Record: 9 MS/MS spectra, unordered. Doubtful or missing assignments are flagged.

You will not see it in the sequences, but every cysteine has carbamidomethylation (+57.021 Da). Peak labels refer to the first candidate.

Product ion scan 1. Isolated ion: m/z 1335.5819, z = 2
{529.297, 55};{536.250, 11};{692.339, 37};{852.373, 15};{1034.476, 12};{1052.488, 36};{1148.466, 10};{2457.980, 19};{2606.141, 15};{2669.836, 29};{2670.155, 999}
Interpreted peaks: {"y5": 529.297, "y20": 2457.980, "b4": 536.250, "b6 +GV": 692.339, "b7 +C": 852.373, "b9 +SL": 1052.488, "b9-H2O": 1034.476, "prec": 2670.155}
Proposed sequence: VLYCGVCSLPTEYCEYM(ox)PDVAK (90%)
Modifications: oxidation on M17
Elemental formula: C116H176N26O38S4
Calculated monoisotopic mass: 2669.1522 Da
Backbone bonds with an ion: 6 of 21
Protein: Density-regulated protein (Denr, Q9CQJ6)

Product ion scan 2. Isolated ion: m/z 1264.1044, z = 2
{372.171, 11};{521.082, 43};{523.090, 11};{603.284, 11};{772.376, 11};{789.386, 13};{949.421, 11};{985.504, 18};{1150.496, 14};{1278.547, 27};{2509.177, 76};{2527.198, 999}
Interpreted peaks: {"y8": 949.421, "y10 +SN": 1150.496, "y11 +Q": 1278.547, "b5": 603.284, "b7 +SV": 789.386, "b3-H2O": 372.171, "b9-H2O": 985.504, "prec": 2527.198}
Proposed sequence: FQNVNSVTLFVQSNQGEEETTR (60%); none of these (40%)

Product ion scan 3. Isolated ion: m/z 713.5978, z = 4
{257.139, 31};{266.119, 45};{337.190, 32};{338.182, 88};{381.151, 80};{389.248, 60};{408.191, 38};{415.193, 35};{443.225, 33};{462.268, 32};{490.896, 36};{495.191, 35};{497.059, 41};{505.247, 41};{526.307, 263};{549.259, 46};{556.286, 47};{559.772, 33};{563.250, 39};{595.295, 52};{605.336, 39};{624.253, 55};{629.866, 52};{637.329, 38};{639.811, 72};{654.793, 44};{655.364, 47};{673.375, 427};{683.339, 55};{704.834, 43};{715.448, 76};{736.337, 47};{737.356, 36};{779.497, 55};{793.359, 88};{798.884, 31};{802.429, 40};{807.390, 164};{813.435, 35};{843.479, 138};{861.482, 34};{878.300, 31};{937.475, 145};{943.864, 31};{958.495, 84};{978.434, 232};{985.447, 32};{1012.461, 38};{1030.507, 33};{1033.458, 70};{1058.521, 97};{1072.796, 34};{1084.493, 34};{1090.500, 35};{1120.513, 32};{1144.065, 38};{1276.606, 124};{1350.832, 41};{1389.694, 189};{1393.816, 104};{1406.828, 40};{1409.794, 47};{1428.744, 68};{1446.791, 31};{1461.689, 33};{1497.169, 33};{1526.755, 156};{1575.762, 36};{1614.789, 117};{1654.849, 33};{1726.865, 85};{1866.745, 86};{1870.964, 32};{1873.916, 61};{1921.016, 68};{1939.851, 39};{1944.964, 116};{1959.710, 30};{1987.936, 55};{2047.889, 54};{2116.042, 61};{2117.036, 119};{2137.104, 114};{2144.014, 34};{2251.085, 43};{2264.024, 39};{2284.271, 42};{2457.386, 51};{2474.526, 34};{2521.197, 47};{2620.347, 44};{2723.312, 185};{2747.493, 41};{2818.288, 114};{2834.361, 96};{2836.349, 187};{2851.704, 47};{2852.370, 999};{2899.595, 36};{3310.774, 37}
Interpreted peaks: {"y3 +LTR": 389.248, "y4 +H": 526.307, "y5 +F": 673.375, "y5++": 337.190, "y7 +GI": 843.479, "y8 +D": 958.495, "y9++ +C": 559.772, "y10++ +A": 595.295, "y11 +S": 1276.606, "y12 +I": 1389.694, "y13 +H": 1526.755, "y14++ +S": 807.390, "y15 +L": 1726.865, "y16 +F": 1873.916, "y16++": 937.475, "y17 +A": 1944.964, "y19 +GN": 2116.042, "y19++": 1058.521, "b15": 1461.689, "y5-H2O": 655.364, "y14-NH3++": 798.884, "b21-NH3": 2047.889, "internal LSH": 338.182, "y19 isotope": 2117.036}
Proposed sequence: GAHNGQGLGNAFLSHISACDGIFHLTR as its M+1 isotope (90%)
Modifications: only the fixed ones
Elemental formula: C123H188N40O37S
Calculated monoisotopic mass: 2849.3780 Da
Backbone bonds with an ion: 15 of 26

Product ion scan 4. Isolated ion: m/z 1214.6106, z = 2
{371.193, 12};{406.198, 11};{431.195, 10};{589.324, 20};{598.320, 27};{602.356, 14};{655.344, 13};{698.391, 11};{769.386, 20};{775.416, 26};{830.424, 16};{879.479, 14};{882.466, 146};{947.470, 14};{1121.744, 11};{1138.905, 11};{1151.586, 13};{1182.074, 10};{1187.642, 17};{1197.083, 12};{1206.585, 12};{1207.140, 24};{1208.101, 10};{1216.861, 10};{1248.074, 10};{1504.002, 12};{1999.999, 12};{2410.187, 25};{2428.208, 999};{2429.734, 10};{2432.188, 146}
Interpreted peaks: {"y5": 589.324, "y7 +SV": 775.416, "y15++": 830.424, "b5": 598.320, "b6 +G": 655.344, "b7 +N": 769.386, "b8 +L": 882.466}
Proposed sequence: VQELQGNLPFDPESVSVEEALK (90%)
Modifications: none
Elemental formula: C107H170N26O38
Calculated monoisotopic mass: 2427.2169 Da
Backbone bonds with an ion: 6 of 21
Protein: Elongator complex protein 1 (Elp1, Q7TT37)

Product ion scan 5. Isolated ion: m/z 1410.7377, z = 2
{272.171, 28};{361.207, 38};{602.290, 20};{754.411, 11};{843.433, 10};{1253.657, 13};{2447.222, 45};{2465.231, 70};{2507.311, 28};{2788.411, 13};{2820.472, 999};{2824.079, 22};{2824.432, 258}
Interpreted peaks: {"y2 +PR": 272.171, "y5 +SQD": 602.290, "y7 +QL": 843.433, "y25++": 1253.657, "b9": 754.411, "prec": 2820.472}
Proposed sequence: AGSVPSLAAGLFFGGLAGLGAYQLSQDPR (60%); none of these (40%)

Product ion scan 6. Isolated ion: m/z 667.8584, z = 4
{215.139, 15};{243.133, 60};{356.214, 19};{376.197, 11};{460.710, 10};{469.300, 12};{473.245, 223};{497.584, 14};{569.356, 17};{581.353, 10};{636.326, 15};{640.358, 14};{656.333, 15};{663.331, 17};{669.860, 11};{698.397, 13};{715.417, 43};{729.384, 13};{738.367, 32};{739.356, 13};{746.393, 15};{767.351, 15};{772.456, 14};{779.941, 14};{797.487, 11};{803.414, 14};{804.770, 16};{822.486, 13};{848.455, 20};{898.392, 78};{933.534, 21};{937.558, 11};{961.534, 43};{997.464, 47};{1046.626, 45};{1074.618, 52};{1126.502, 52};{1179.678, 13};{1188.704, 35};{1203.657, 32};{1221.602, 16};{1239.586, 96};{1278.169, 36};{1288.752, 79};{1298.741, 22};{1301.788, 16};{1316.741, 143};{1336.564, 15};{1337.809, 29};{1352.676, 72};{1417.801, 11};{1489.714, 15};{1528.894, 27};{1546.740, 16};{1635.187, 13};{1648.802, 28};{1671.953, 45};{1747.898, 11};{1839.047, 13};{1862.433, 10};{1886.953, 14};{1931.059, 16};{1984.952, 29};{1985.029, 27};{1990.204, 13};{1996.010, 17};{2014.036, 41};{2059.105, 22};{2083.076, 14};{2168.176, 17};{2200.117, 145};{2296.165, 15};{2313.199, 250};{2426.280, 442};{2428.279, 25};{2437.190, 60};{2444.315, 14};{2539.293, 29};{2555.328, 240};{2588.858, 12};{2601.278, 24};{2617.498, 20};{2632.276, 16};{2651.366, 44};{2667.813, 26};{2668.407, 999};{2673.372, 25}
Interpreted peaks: {"y3 +NSR": 376.197, "y4 +P": 473.245, "y6 +QH": 738.367, "y7 +C": 898.392, "y8 +V": 997.464, "y9 +E": 1126.502, "y10 +L": 1239.586, "y11 +L": 1352.676, "y12 +H": 1489.714, "y13 +G": 1546.740, "y17": 2014.036, "y18 +W": 2200.117, "y19 +L": 2313.199, "y20 +I": 2426.280, "y21 +E": 2555.328, "y21++": 1278.169, "b2 +IE": 243.133, "b3 +I": 356.214, "b4 +L": 469.300, "b10": 1179.678, "b11 +H": 1316.741, "b12++ +L": 715.417, "b14 +LE": 1671.953, "b16 +VC": 1931.059, "b17 +Q": 2059.105, "y17-H2O": 1996.010, "y19-NH3": 2296.165, "b11-H2O": 1298.741, "a2": 215.139, "a11": 1288.752, "prec": 2668.407, "internal ILWR": 569.356}
Proposed sequence: IEILWRPLTGHLLEVCQHPNSR (99%)
Modifications: only the fixed ones
Elemental formula: C119H190N36O32S
Calculated monoisotopic mass: 2667.4068 Da
Backbone bonds with an ion: 16 of 21

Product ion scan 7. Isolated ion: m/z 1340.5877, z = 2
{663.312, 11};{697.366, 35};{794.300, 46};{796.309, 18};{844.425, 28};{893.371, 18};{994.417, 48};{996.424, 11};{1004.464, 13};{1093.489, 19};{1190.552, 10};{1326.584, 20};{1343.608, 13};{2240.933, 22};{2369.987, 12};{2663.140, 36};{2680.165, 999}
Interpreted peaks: {"y6": 794.300, "y7 +V": 893.371, "y8 +T": 994.417, "y9 +V": 1093.489, "b6": 697.366, "b7 +F": 844.425, "b8 +C": 1004.464, "prec": 2680.165}
Proposed sequence: NVVQQQFCGEYAYVTVCNQCGR (90%)
Modifications: only the fixed ones
Elemental formula: C112H170N34O37S3
Calculated monoisotopic mass: 2679.1628 Da
Backbone bonds with an ion: 7 of 21
Protein: Ubiquitin carboxyl-terminal hydrolase 48 (Usp48, Q3V0C5)

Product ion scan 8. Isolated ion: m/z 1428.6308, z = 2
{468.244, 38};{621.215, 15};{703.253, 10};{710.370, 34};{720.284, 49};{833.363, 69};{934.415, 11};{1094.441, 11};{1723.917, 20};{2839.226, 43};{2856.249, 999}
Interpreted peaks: {"y4": 468.244, "y6 +EL": 710.370, "b5": 621.215, "b6 +V": 720.284, "b7 +I": 833.363, "b8 +T": 934.415, "b9 +C": 1094.441, "b6-NH3": 703.253, "prec": 2856.249}
Proposed sequence: FDENDVITCFANFETDEVELSYAK (90%)
Modifications: only the fixed ones
Elemental formula: C126H182N28O46S
Calculated monoisotopic mass: 2855.2484 Da
Backbone bonds with an ion: 7 of 23
Protein: Heterogeneous nuclear ribonucleoprotein U (Hnrnpu, Q8VEK3)

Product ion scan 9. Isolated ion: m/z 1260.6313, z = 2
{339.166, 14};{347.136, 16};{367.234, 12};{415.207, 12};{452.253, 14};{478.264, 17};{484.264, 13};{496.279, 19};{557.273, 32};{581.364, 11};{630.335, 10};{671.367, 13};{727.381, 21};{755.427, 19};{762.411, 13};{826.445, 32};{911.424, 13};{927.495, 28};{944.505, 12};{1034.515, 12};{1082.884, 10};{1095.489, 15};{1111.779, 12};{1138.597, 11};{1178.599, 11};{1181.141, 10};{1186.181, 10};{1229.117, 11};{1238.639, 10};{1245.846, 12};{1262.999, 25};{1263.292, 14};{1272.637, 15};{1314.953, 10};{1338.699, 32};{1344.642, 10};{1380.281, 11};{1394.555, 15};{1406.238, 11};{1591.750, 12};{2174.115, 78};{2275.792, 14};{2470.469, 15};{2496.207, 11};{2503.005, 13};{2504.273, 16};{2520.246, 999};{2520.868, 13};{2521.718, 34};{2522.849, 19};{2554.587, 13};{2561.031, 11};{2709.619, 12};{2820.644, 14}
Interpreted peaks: {"y20": 2174.115, "b4": 347.136, "b6 +PI": 557.273, "b8 +IG": 727.381, "b9 +V": 826.445, "b10 +T": 927.495, "prec": 2520.246}
Proposed sequence: GM(ox)AAPIIGVTPM(ox)FAVCFFGFGLGK (60%); none of these (40%)

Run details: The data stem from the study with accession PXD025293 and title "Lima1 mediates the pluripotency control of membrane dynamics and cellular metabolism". The biological material was derived from Mus musculus. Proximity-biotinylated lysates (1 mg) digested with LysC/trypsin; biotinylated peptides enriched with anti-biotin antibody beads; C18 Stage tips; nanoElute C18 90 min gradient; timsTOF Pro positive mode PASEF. Digestion was done with trypsin. Which instrument? timsTOF Pro. The peak lists were processed by MaxQuant, which moves fragments of known charge to their 1+ m/z.